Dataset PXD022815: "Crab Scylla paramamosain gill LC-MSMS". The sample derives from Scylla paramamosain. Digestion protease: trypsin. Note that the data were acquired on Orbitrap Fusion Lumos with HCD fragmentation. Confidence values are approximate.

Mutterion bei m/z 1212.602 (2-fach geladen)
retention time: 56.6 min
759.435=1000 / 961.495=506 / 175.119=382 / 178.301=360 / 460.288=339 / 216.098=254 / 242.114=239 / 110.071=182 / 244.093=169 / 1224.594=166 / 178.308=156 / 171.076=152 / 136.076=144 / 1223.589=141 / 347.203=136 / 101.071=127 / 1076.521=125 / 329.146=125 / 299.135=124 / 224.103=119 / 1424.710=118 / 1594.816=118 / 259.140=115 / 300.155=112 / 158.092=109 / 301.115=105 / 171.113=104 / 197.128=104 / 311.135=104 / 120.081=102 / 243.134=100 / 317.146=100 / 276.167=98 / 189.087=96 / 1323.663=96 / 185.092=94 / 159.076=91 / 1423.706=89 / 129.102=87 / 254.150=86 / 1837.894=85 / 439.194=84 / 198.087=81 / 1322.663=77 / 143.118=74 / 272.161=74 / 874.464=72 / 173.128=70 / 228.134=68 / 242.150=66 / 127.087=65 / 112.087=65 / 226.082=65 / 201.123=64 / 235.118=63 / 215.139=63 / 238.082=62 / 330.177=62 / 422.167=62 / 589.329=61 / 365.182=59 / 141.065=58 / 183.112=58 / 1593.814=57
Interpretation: GTTSQINEGLTVFDSDGLELATR
Match confidence: confident, 99%
Mods: none
Chemical formula: C102H166N28O40
Monoisotopic mass: 2423.1816 Da
Matched intensity: 79%
Bond coverage: 14 of 22
From protein: Uncharacterized protein (D2DT20)
Position in protein: 27-49
Protein's organism: Scylla paramamosain
Order taken from the database: G1-T2, T3-E8, G9-L10, G17-L18
Peaks accounted for: 101.071: imm. Q, 112.087: imm. R-NH3, 120.081: imm. F, 141.065: b2-H2O, 143.118: internal GL-CO, 158.092: y1-NH3, 159.076: b2, 171.076: internal TS-H2O, 171.113: internal GL, 173.128: internal TV-CO, 175.119: y1, 183.112: internal TV-H2O, 189.087: internal TS, 197.128: internal LT-H2O, 198.087: internal SQ-H2O, 201.123: internal TV, 215.139: internal LT, 216.098: internal SQ, 226.082: internal NE-H2O, 228.134: internal IN, 242.114: b3-H2O, 242.150: internal QI, 243.134: internal LE, 244.093: internal NE, 254.150: internal GLT-H2O, 259.140: y2-NH3, 272.161: internal GLT, 276.167: y2, 299.135: internal TSQ-H2O, 300.155: internal EGL, 301.115: internal NEG, 317.146: internal TSQ, 329.146: b4-H2O, 330.177: y3-NH3, 347.203: y3, 460.288: y4, 589.329: y5, 759.435: y7, 874.464: y8, 961.495: y9, 1076.521: y10, 1223.589: y11, 1224.594: y11 M+1, 1322.663: y12, 1323.663: y12 M+1, 1423.706: y13, 1424.710: y13 M+1, 1593.814: y15